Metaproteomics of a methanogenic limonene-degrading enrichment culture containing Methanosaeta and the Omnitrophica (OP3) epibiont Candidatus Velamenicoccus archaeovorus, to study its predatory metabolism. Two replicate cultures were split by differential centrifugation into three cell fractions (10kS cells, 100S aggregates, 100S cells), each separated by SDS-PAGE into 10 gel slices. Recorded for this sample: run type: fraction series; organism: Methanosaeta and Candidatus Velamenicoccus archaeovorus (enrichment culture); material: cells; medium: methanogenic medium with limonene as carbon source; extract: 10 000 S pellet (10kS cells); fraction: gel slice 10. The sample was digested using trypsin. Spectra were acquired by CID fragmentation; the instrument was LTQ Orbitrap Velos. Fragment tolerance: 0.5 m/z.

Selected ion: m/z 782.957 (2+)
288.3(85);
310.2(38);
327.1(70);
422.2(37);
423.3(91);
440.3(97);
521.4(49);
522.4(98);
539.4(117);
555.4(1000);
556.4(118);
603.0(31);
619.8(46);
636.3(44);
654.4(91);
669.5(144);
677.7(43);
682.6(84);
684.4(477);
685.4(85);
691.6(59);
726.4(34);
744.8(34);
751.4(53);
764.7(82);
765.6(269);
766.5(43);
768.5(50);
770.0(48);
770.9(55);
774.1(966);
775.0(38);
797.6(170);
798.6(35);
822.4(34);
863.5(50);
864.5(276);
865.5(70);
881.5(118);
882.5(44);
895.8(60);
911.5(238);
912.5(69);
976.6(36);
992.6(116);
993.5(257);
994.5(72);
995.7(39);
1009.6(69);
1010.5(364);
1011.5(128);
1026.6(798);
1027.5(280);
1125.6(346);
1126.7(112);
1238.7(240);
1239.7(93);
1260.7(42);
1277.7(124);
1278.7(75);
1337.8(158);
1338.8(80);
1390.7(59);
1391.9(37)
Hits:
  QVVLVDNLEPAVIR, 0.99
Formula: C70H121N19O21 | Monoisotopic mass: 1563.8984 Da | Share of listed intensity explained: 89% | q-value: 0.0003 | Neutral mass: 1563.899 Da | Residues whose order the peaks leave open: Q1-V2, P10-V12
Fragment ions: 288.3 y2, 555.4 y5, 684.4 y6, 797.6 y7, 911.5 y8, 1026.6 y9, 1125.6 y10, 1238.7 y11, 619.8 y11²⁺, 1337.8 y12, 669.5 y12²⁺, 327.1 b3, 440.3 b4, 539.4 b5, 654.4 b6, 768.5 b7, 881.5 b8, 1010.5 b9, 1277.7 b12, 1390.7 b13, 1009.6 y9-NH3, 310.2 b3-NH3, 422.2 b4-H2O, 423.3 b4-NH3, 521.4 b5-H2O, 522.4 b5-NH3, 636.3 b6-H2O, 751.4 b7-NH3, 863.5 b8-H2O, 864.5 b8-NH3, 992.6 b9-H2O, 993.5 b9-NH3, 1260.7 b12-NH3, 774.1 prec-H2O²⁺, 556.4 y5 13C, 685.4 y6 13C, 798.6 y7 13C, 865.5 b8-NH3 13C, 882.5 b8 13C, 912.5 y8 13C, 994.5 b9-NH3 13C, 1011.5 b9 13C, 1027.5 y9 13C, 1126.7 y10 13C, 1239.7 y11 13C, 1278.7 b12 13C, 1338.8 y12 13C, 1391.9 b13 13C